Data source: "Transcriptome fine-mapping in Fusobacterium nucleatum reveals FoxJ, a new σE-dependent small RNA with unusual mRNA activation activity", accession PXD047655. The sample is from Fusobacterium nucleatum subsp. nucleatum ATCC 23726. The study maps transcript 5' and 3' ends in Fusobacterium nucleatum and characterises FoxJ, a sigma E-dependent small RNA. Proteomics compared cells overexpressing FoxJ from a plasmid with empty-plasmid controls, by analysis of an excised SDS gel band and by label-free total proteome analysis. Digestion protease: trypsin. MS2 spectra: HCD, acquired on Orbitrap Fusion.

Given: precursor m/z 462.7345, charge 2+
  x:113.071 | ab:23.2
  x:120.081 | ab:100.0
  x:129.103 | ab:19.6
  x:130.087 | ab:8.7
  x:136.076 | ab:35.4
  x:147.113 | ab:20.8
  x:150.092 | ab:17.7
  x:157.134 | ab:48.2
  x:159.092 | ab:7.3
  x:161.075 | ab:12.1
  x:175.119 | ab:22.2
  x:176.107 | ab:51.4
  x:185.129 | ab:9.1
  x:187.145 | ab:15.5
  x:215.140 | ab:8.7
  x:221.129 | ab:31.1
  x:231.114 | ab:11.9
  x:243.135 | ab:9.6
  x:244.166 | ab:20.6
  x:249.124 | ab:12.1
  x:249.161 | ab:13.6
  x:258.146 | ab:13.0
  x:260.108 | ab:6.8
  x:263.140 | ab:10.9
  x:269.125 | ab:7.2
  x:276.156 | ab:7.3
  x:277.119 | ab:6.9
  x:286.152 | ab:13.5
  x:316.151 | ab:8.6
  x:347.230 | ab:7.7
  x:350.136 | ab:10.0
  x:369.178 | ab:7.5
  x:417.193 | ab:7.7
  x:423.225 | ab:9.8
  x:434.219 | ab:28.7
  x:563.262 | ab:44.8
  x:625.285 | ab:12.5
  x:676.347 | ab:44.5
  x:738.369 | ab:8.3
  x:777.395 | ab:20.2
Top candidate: FTIEMQR (prob. 0.99)
PTMs: none
Calculated mass: 923.4535 Da
Precursor mass error: +1.0 ppm
Share of listed intensity explained: 49%
Bonds covered: 5 of 6
From protein: DNA integrity scanning protein DisA (disA, Q8RGW9)
Species: Fusobacterium nucleatum
Neutral mass: 923.454 Da
Fragment matches: 120.081 immonium F, 175.119 y1, 187.145 internal TI-CO, 215.140 internal TI, 221.129 a2, 231.114 b2-H2O, 243.135 internal IE, 249.124 b2, 260.108 internal MQ, 286.152 y2-NH3, 417.193 y3-NH3, 434.219 y3, 563.262 y4, 676.347 y5, 777.395 y6